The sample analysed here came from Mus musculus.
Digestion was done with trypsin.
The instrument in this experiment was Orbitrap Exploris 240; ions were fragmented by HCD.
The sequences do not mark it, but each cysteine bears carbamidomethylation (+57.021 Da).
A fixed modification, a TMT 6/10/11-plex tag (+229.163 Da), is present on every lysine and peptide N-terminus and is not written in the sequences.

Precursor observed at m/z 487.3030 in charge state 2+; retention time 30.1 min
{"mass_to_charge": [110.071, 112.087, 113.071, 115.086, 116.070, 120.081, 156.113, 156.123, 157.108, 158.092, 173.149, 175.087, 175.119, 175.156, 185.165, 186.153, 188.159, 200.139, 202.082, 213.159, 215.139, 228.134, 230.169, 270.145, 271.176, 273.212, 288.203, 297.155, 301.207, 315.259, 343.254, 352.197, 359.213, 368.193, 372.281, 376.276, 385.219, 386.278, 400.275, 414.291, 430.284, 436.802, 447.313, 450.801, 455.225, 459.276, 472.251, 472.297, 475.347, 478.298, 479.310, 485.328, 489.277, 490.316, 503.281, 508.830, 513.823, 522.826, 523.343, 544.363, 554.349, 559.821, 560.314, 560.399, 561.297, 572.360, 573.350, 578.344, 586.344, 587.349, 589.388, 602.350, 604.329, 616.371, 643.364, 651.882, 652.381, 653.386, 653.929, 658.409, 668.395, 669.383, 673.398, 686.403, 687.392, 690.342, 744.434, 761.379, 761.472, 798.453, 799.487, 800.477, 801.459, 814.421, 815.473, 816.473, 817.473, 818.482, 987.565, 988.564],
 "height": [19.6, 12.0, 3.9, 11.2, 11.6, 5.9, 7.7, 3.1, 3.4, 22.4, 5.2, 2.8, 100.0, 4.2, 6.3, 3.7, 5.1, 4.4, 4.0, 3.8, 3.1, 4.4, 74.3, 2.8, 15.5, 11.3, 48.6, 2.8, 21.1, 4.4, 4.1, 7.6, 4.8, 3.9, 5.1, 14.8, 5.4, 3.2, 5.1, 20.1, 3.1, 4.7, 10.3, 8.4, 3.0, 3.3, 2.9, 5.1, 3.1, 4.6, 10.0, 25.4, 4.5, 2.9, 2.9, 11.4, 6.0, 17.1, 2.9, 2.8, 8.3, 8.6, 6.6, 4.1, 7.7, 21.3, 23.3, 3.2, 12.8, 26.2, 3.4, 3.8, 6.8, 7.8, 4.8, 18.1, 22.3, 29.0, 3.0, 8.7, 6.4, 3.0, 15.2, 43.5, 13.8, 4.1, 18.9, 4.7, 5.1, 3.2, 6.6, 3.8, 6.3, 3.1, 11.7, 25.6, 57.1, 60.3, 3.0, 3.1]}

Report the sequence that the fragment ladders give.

Charge 2+ and m/z 487.3030 put the neutral mass of the precursor at 972.591 Da.

y ladder, read from the C-terminal end, beginning with water plus a proton (19.018):
y1 175.119: +156.101 = R
y2 288.203: +113.084 = L/I
y4 489.277: +201.074 = a gap consistent with N + S
y5 560.314: +71.037 = A
y6 673.398: +113.084 = L/I
From the final y ion to the full peptide (MH+): 300.20 = A with the terminal +229.16

b ions read from the N-terminal end; the starting point is a proton (1.007):
b1 301.207: +300.200 = A with the terminal +229.16
b2 414.291: +113.084 = L/I
b3 485.328: +71.037 = A
b4 572.360: +87.032 = S
b5 686.403: +114.043 = N
b6 799.487: +113.084 = L/I
Beyond the last b ion, up to the whole peptide (MH+, less water): 156.10 = R

We match the spectrum to ALASNLR, calculated mass 972.592 Da. The mass differences alone cannot distinguish L from I.

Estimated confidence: near certain
Peaks accounted for: y1 175.119; y2 288.203; y4 489.277; y5 560.314; y6 673.398; b1 301.207; b2 414.291; b3 485.328; b4 572.360; b5 686.403; b6 799.487; y1-H2O 157.108; y1-NH3 158.092; y2-NH3 271.176; y3-NH3 385.219; y4-NH3 472.251; b4-H2O 554.349; b5-H2O 668.395; b5-NH3 669.383; a1 273.212; a4 544.363; a5 658.409; p-H2O++ 478.298; R-NH3 immonium 112.087; cleaved tag 230.169